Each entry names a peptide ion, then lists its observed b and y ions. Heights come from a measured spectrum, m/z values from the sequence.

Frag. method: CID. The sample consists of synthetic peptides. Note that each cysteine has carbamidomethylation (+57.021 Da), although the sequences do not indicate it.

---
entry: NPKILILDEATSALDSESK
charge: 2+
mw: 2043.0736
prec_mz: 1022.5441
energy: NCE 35
masses: [340.198, 363.187, 450.219, 453.282, 469.227, 554.324, 565.246, 566.366, 569.267, 648.364, 678.330, 679.450, 683.323, 739.865, 740.424, 749.368, 792.534, 796.407, 797.938, 836.400, 841.454, 852.949, 907.561, 916.996, 937.447, 949.491, 965.523, 1008.484, 1036.604, 1107.641, 1137.527, 1208.688, 1252.554, 1295.721, 1365.638, 1366.758, 1478.722, 1479.842, 1591.806, 1594.869, 1681.901, 1704.890, 1810.943, 1832.985, 1897.975]
heights: [5, 1, 10, 9, 2, 1, 16, 11, 1, 2, 14, 27, 1, 2, 2, 18, 31, 1, 2, 32, 5, 4, 28, 100, 29, 7, 21, 25, 7, 19, 35, 21, 63, 9, 69, 11, 39, 18, 37, 17, 2, 18, 5, 2, 2]
assignment: ["b(3)", "y(3)", "y(4)", "b(4)", "y(9)^2", "b(10)^2", "y(5)", "b(5)", "y(11)^2", "b(12)^2", "y(6)", "b(6)", "y(13)^2", "y(14)^2", "b(14)^2", "y(7)", "b(7)", "y(15)^2", "b(15)^2", "y(8)", "b(16)^2", "y(16)^2", "b(8)", "y(17)^2", "y(9)", "b(18)^2", "y(18)^2", "y(10)", "b(9)", "b(10)", "y(11)", "b(11)", "y(12)", "b(12)", "y(13)", "b(13)", "y(14)", "b(14)", "y(15)", "b(15)", "b(16)", "y(16)", "b(17)", "y(17)", "b(18)"]

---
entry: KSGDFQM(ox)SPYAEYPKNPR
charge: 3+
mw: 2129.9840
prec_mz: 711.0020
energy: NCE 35
masses: [216.134, 257.658, 272.172, 273.156, 306.185, 332.158, 386.215, 387.716, 388.183, 405.676, 449.192, 452.238, 487.756, 497.719, 514.310, 535.251, 569.288, 579.250, 611.362, 614.769, 617.814, 661.330, 663.310, 679.290, 734.848, 760.822, 774.426, 798.877, 810.345, 872.412, 873.396, 897.377, 903.468, 930.417, 958.436, 974.505, 978.943, 1001.952, 1137.569, 1157.493, 1228.530, 1234.621, 1321.654, 1357.573, 1468.689, 1520.636, 1617.689]
heights: [1, 1, 6, 2, 11, 2, 11, 27, 27, 1, 1, 3, 9, 2, 7, 7, 3, 3, 100, 3, 29, 25, 5, 13, 11, 4, 32, 8, 5, 50, 6, 10, 22, 12, 30, 17, 1, 78, 5, 6, 4, 8, 3, 9, 1, 4, 1]
assignment: ["b(2)", "y(4)^2", "y(2)", "b(3)", "y(5)^2", "b(6)^2", "y(3)", "y(6)^2", "b(4)", "b(7)^2", "b(8)^2", "y(7)^2", "y(8)^2", "b(9)^2", "y(4)", "b(5)", "y(9)^2", "b(10)^2", "y(5)", "b(11)^2", "y(10)^2", "y(11)^2", "b(6)", "b(12)^2", "y(12)^2", "b(13)^2", "y(6)", "y(13)^2", "b(7)", "y(14)^2", "b(15)^2", "b(8)", "y(7)", "b(16)^2", "y(16)^2", "y(8)", "b(17)^2", "y(17)^2", "y(9)", "b(10)", "b(11)", "y(10)", "y(11)", "b(12)", "y(12)", "b(13)", "b(14)"]

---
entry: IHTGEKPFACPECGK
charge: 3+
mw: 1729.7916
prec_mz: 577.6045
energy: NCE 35
masses: [176.603, 204.134, 205.113, 251.150, 295.634, 352.198, 364.165, 375.649, 409.219, 411.168, 455.743, 491.261, 493.208, 533.228, 538.262, 590.260, 597.276, 661.797, 666.357, 684.324, 690.308, 740.832, 750.291, 763.410, 764.340, 792.850, 809.361, 821.328, 910.478, 968.396, 981.515, 1065.449, 1141.546, 1193.544, 1322.587]
heights: [1, 1, 1, 23, 1, 3, 3, 1, 1, 1, 1, 1, 2, 4, 1, 7, 3, 1, 1, 2, 26, 100, 3, 1, 1, 2, 1, 2, 1, 1, 1, 4, 1, 1, 1]
assignment: ["b(3)^2", "y(2)", "b(4)^2", "b(2)", "y(5)^2", "b(3)", "y(3)", "y(6)^2", "b(4)", "y(7)^2", "b(8)^2", "b(9)^2", "y(4)", "y(9)^2", "b(5)", "y(5)", "y(10)^2", "y(11)^2", "b(6)", "b(12)^2", "y(12)^2", "y(13)^2", "y(6)", "b(7)", "b(13)^2", "b(14)^2", "y(14)^2", "y(7)", "b(8)", "y(8)", "b(9)", "y(9)", "b(10)", "y(10)", "y(11)"]

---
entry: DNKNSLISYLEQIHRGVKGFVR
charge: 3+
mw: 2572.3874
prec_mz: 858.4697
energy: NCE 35
masses: [274.187, 280.127, 353.224, 358.172, 393.211, 421.256, 459.785, 472.215, 478.277, 518.259, 528.315, 559.247, 584.857, 606.372, 639.322, 648.886, 672.331, 703.352, 705.441, 713.407, 762.462, 769.949, 785.415, 828.423, 851.481, 872.447, 894.997, 906.474, 918.563, 934.984, 951.539, 984.518, 1008.081, 1035.510, 1048.566, 1051.597, 1055.622, 1077.077, 1108.619, 1148.595, 1150.611, 1168.706, 1172.666, 1200.145, 1229.688, 1277.637, 1296.765, 1405.696, 1425.807, 1518.780, 1538.891, 1655.839, 1701.955, 1811.940]
heights: [1, 1, 1, 3, 1, 1, 1, 4, 2, 1, 4, 2, 3, 2, 2, 6, 3, 1, 3, 9, 6, 7, 6, 5, 5, 1, 62, 2, 2, 2, 64, 3, 27, 2, 2, 74, 2, 2, 100, 1, 1, 1, 6, 3, 1, 1, 1, 1, 1, 1, 1, 1, 1, 1]
assignment: ["y(2)", "b(5)^2", "y(6)^2", "b(3)", "b(7)^2", "y(3)", "y(8)^2", "b(4)", "y(4)", "b(9)^2", "y(9)^2", "b(5)", "y(10)^2", "y(5)", "b(11)^2", "y(11)^2", "b(6)", "b(12)^2", "y(6)", "y(12)^2", "y(7)", "y(13)^2", "b(7)", "b(14)^2", "y(14)^2", "b(8)", "y(15)^2", "b(15)^2", "y(8)", "b(16)^2", "y(16)^2", "b(17)^2", "y(17)^2", "b(9)", "b(18)^2", "y(18)^2", "y(9)", "b(19)^2", "y(19)^2", "b(10)", "b(20)^2", "y(10)", "y(20)^2", "b(21)^2", "y(21)^2", "b(11)", "y(11)", "b(12)", "y(12)", "b(13)", "y(13)", "b(14)", "y(14)", "b(15)"]

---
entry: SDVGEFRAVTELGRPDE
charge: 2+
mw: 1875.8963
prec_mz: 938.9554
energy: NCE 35
masses: [302.135, 359.156, 360.140, 481.241, 488.199, 508.256, 516.241, 573.263, 596.286, 621.826, 635.267, 681.338, 686.347, 695.360, 759.389, 759.881, 788.392, 791.368, 815.389, 837.926, 862.405, 865.429, 895.439, 916.437, 961.474, 1015.505, 1062.521, 1086.543, 1191.564, 1242.644, 1304.648, 1361.670, 1389.712, 1517.771, 1518.755, 1575.776, 1729.850]
heights: [1, 1, 1, 1, 1, 1, 1, 2, 1, 3, 1, 1, 7, 14, 10, 10, 1, 4, 2, 100, 1, 33, 2, 6, 1, 1, 1, 5, 7, 1, 1, 1, 1, 1, 1, 1, 1]
assignment: ["b(3)", "b(4)", "y(3)", "b(9)^2", "b(5)", "y(9)^2", "y(4)", "y(5)", "b(11)^2", "y(11)^2", "b(6)", "b(13)^2", "y(6)", "y(12)^2", "b(14)^2", "y(13)^2", "y(14)^2", "b(7)", "y(7)", "y(15)^2", "b(8)", "b(16)^2", "y(16)^2", "y(8)", "b(9)", "y(9)", "b(10)", "y(10)", "b(11)", "y(11)", "b(12)", "b(13)", "y(12)", "b(14)", "y(13)", "y(14)", "b(16)"]

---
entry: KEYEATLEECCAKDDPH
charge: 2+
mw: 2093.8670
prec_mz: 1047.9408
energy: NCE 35
masses: [368.156, 421.208, 483.183, 550.251, 611.278, 621.288, 627.271, 682.315, 687.277, 707.287, 722.336, 835.420, 837.840, 842.346, 864.366, 919.372, 921.880, 964.462, 970.406, 983.893, 1002.377, 1093.505, 1131.419, 1253.535, 1260.462, 1373.546, 1413.566, 1474.594, 1484.603, 1545.631, 1612.698, 1674.673, 1727.725, 1837.737, 1842.752, 1939.805]
heights: [2, 1, 3, 2, 4, 2, 1, 4, 1, 1, 3, 9, 1, 3, 3, 9, 27, 8, 20, 7, 11, 6, 11, 5, 16, 6, 2, 7, 5, 7, 8, 1, 10, 1, 100, 1]
assignment: ["y(3)", "b(3)", "y(4)", "b(4)", "y(5)", "b(5)", "b(10)^2", "y(6)", "y(11)^2", "b(11)^2", "b(6)", "b(7)", "y(14)^2", "y(7)", "b(14)^2", "y(15)^2", "b(15)^2", "b(8)", "b(16)^2", "y(16)^2", "y(8)", "b(9)", "y(9)", "b(10)", "y(10)", "y(11)", "b(11)", "y(12)", "b(12)", "y(13)", "b(13)", "y(14)", "b(14)", "y(15)", "b(15)", "b(16)"]

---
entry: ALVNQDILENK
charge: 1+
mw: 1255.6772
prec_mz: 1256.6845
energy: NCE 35
masses: [390.198, 398.240, 503.282, 526.298, 616.366, 641.325, 731.393, 754.409, 859.452, 867.493, 973.495, 996.536, 1072.563, 1110.579, 1185.647]
heights: [4, 3, 72, 24, 93, 45, 52, 69, 20, 44, 100, 52, 53, 26, 5]
assignment: ["y(3)", "b(4)", "y(4)", "b(5)", "y(5)", "b(6)", "y(6)", "b(7)", "y(7)", "b(8)", "y(8)", "b(9)", "y(9)", "b(10)", "y(10)"]

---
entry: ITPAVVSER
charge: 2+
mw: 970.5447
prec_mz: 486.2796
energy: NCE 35
masses: [175.119, 215.139, 245.635, 295.169, 304.162, 312.192, 379.214, 383.229, 391.194, 429.738, 490.262, 581.366, 589.330, 660.367, 668.398, 757.420, 797.440, 858.468]
heights: [1, 9, 1, 1, 1, 1, 100, 1, 2, 1, 1, 1, 2, 1, 1, 27, 1, 1]
assignment: ["y(1)", "b(2)", "y(4)^2", "y(5)^2", "y(2)", "b(3)", "y(7)^2", "b(4)", "y(3)", "y(8)^2", "y(4)", "b(6)", "y(5)", "y(6)", "b(7)", "y(7)", "b(8)", "y(8)"]

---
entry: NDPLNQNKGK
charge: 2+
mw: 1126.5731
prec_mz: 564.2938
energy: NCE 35
masses: [204.134, 230.077, 327.130, 332.229, 344.690, 401.233, 440.214, 446.272, 449.759, 491.241, 507.272, 554.257, 574.331, 682.315, 688.374, 796.358, 801.458, 898.510, 924.453, 981.475, 1013.537]
heights: [1, 2, 1, 1, 1, 1, 1, 1, 100, 1, 3, 1, 1, 1, 6, 1, 1, 9, 1, 1, 1]
assignment: ["y(2)", "b(2)", "b(3)", "y(3)", "y(6)^2", "y(7)^2", "b(4)", "y(4)", "y(8)^2", "b(9)^2", "y(9)^2", "b(5)", "y(5)", "b(6)", "y(6)", "b(7)", "y(7)", "y(8)", "b(8)", "b(9)", "y(9)"]